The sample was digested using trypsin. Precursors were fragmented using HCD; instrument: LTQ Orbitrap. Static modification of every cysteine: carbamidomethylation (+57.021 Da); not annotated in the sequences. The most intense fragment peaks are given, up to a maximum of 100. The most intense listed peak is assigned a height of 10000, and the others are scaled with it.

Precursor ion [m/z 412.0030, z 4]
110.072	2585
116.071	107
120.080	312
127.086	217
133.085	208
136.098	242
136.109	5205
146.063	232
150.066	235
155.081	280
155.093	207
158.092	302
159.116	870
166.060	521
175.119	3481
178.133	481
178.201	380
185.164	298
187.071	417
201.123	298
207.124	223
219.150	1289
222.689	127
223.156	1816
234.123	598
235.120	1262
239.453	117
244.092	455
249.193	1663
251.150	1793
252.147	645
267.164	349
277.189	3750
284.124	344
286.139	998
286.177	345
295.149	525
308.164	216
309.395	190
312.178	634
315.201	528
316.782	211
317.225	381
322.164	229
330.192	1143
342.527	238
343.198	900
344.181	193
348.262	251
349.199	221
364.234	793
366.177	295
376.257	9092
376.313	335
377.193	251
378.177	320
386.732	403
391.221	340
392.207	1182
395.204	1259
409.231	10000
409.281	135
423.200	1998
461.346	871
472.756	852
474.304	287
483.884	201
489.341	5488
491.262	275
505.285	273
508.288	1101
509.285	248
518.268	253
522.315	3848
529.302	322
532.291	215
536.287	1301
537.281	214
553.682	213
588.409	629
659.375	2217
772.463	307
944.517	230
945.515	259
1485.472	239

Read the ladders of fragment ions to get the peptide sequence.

At charge 4+, a precursor m/z of 412.0030 gives a neutral mass of 1643.983 Da.

The y ladder begins at 19.018 (water plus a proton) and is read from the C-terminus:
y1 175.119: +156.101 = R
y2 312.178: +137.059 = H
y3 409.231: +97.053 = P
y4 522.315: +113.084 = L/I
y5 659.375: +137.060 = H
y6 772.463: +113.088 = L/I
From the end of the y ladder to the whole peptide (MH+): 872.53 = an unread stretch

b series, N-terminal end first, starting from the mass of a proton (1.007):
b(n) 277.189: +276.182 = an unread stretch
b(n) 376.257: +99.068 = V
b(n) 489.341: +113.084 = L/I
b(n) 588.409: +99.068 = V

The complement of y 772.463 lies 285.13 from b 588.409: a gap, perhaps E + R

What the steps support is [gap 276.182]VLV[gap 285.13]LHLPHR; they leave the rest open. Read L as L or I.

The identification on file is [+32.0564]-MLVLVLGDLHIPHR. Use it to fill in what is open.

276.182: [+32.0564]-ML, 276.181 by calculation
285.13: LGD, 285.132 by calculation
Total: 1643.985 Da calculated, 1643.983 Da from the precursor.

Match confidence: good, 90%
Labelled peaks: 110.072 = Imm-H, 136.109 = a_1, 158.092 = y_1-NH3, 175.119 = y_1, 207.124 = internal PH-CO, 223.156 = internal LH-CO, 235.120 = internal PH, 249.193 = a_2, 251.150 = internal LH, 277.189 = b_2, 286.139 = internal LGD, 295.149 = y_2-NH3, 312.178 = y_2, 330.192 = y_5 2+, 348.262 = a_3, 364.234 = internal LHI, 366.177 = internal DLH, 376.257 = b_3, 386.732 = y_6 2+, 391.221 = y_3-H2O, 392.207 = y_3-NH3, 409.231 = y_3, 423.200 = internal GDLH, 461.346 = a_4, 472.756 = y_8 2+, 489.341 = b_4, 505.285 = y_4-NH3, 522.315 = y_4, 529.302 = y_9 2+, 588.409 = b_5, 659.375 = y_5, 772.463 = y_6